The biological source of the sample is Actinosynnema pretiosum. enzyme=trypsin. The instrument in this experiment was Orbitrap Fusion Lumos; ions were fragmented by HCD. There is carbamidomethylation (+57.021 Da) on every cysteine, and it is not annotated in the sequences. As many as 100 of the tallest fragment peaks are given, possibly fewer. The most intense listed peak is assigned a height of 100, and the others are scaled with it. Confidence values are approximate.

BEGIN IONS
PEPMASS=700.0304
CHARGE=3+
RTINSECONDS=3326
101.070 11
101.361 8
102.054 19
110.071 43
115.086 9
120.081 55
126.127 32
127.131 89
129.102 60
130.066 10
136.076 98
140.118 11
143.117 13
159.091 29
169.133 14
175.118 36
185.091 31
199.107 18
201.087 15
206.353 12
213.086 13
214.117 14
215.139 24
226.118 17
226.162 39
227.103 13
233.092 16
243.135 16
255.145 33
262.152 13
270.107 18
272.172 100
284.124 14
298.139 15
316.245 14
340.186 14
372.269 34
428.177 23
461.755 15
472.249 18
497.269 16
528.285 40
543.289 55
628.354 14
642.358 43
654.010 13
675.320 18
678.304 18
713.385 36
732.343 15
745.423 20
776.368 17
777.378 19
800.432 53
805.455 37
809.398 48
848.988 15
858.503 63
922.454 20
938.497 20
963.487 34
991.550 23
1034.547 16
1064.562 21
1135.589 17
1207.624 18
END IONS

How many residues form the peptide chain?
It has 21 residues.

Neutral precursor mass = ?
It is 2097.069 Da, since (m/z − 1.00728) × 3 gives that value.

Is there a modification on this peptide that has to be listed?
None.

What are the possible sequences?
1) LEGPDPSLIAAAYSAVAAEPR - 99%

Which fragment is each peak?
102.05 -> imm. E, 136.08 -> imm. Y, 175.12 -> y1, 214.12 -> int(AAA), 215.14 -> a2, 243.14 -> b2, 255.15 -> y2-NH3, 270.11 -> int(GPD), 272.17 -> y2, 284.12 -> int(EGP), 298.14 -> int(AEP), 472.25 -> y4, 543.29 -> y5, 642.36 -> y6, 678.30 -> b7-H2O, 713.39 -> y7, 800.43 -> y8, 809.40 -> b8, 963.49 -> y9, 1064.56 -> b11, 1135.59 -> b12

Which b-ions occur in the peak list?
b2, b8, b11 and b12.

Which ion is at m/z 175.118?
m/z 175.118 is identified as y1, representing the last residue (R), charge 1+.

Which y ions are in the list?
y1, y2, y4, y5, y6, y7, y8 and y9.

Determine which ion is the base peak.
It is y2 at m/z 272.172: the last 2 residues (PR), charge 1+.